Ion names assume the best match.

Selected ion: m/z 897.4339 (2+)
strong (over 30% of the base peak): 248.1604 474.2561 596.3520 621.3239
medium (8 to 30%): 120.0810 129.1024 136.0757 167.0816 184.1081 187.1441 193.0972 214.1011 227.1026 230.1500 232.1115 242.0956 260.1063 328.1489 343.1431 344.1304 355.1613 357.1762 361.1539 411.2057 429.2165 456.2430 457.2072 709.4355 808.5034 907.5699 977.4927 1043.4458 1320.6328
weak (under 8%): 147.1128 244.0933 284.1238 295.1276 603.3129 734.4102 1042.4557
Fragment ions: 147.1128 is y1 +K; 248.1604 is y2 +T; 474.2561 is y4 +PE; 621.3239 is y5 +F; 734.4102 is y6 +I; 977.4927 is y8 +NE; 260.1063 is b2 +QM; 361.1539 is b3 +T; 129.1024 is y1-H2O; 230.1500 is y2-H2O; 456.2430 is y4-H2O; 242.0956 is b2-H2O; 343.1431 is b3-H2O; 344.1304 is b3-NH3; 457.2072 is b4-NH3; 1042.4557 is b9-H2O; 232.1115 is a2; 227.1026 is int PE; 244.0933 is int NE; 328.1489 is int PET; 357.1762 is int LNE; 120.0810 is immonium F
Best candidate: QMTIDDLNEIFPETK
Assignment confidence: 99%
Alternative assignments: nothing close
PTMs: none
Precursor mass error: -1.2 ppm
Intensity explained: 60%
Bonds covered: 8 of 14
Measured neutral mass: 1792.853 Da
Order not fixed by the main ion series: Q1-M2, I4-L7, N8-E9, P12-E13

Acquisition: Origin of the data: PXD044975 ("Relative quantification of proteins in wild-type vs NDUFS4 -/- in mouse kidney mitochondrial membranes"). The biological material was derived from Mus musculus. Kidney mitochondrial membranes (20 µg) digested with trypsin in 0.5% deoxycholate for 48 h; deoxycholate removed by ethyl acetate extraction; nano C18 reverse-phase LC, 84 min gradient; Q Exactive Plus, HCD top-10 DDA, label-free. Sample details: material: kidney mitochondrial membranes; genotype: Ndufs4 knockout (-/-); health: Leigh syndrome model; time: age 4-5 weeks. The protease here was trypsin. Fragmented by HCD.